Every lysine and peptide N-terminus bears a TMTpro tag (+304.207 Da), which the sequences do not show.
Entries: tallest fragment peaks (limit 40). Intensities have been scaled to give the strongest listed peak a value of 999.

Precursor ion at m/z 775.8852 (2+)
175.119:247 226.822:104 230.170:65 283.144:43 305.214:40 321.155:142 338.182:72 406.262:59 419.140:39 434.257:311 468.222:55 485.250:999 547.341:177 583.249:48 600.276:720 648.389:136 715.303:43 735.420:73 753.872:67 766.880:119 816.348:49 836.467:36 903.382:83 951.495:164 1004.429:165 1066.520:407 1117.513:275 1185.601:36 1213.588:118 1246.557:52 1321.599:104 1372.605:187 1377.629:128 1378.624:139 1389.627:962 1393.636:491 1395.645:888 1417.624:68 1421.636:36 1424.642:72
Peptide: EITSTDDFYR
Chance of being right: 0.99
Also possible: none found
Modified residues: only the fixed ones
Backbone bonds with an ion: 9 of 9
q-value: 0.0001
Order not fixed by the main ion series: none
Matched peaks: y1 175.12, whole tag 305.21, y2-NH3 321.16, y2 338.18, a1 406.26, int(STDD) 419.14, b1 434.26, y3-NH3 468.22, y3 485.25, b2 547.34, y4-NH3 583.25, y4 600.28, b3 648.39, y5 715.30, b4 735.42, parent-H2O^2 766.88, y6 816.35, b5 836.47, y7 903.38, b6 951.50, y8 1004.43, b7 1066.52, y9 1117.51, a8 1185.60, b8 1213.59

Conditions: The peptides come from proteins digested with trypsin. Which instrument? Orbitrap Fusion Lumos.